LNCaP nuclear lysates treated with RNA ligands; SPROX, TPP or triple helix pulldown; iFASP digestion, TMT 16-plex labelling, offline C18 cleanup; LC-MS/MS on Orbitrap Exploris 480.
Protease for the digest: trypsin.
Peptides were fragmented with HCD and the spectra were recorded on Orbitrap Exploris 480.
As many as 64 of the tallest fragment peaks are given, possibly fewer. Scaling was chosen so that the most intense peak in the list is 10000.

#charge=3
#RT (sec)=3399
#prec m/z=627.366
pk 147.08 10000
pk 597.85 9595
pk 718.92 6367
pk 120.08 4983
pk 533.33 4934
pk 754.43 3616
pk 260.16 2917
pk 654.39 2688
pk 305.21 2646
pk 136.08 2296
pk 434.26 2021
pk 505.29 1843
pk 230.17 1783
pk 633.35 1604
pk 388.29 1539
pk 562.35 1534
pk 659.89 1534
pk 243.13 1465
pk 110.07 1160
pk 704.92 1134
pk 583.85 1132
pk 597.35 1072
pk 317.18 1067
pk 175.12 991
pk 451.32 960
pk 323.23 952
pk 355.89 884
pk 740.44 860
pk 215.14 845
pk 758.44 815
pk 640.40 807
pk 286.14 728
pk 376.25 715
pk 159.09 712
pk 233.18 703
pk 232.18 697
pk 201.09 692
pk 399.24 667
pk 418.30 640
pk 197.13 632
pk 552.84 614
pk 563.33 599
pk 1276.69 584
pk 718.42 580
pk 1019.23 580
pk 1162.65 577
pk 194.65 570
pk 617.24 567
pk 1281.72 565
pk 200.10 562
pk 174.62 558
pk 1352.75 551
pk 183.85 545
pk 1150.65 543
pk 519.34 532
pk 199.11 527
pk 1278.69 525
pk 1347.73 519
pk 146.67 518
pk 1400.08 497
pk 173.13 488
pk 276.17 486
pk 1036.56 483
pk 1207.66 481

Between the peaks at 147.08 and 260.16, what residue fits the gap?
With a residue mass of 113.08, leucine or isoleucine (L/I) matches the gap of 113.08.

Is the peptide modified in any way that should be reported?
Yes, this peptide has a TMTpro tag on the N-terminus and a TMTpro tag on K4.

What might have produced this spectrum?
{"[TMTpro]-EAQK[TMTpro]ELEALIQ": 0.99}

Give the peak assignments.
147.08 is y1, 200.10 is int. AQ, 201.09 is int. EA, 243.13 is y2-NH3, 260.16 is y2, 305.21 is whole tag, 434.26 is b1, 505.29 is b2, 533.33 is b4++, 562.35 is int. K[TMTpro]E, 597.85 is b5++, 633.35 is b3, 654.39 is b6++, 718.92 is b7++, 754.43 is b8++

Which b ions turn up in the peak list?
b1, b2, b3, b4, b5, b6, b7 and b8.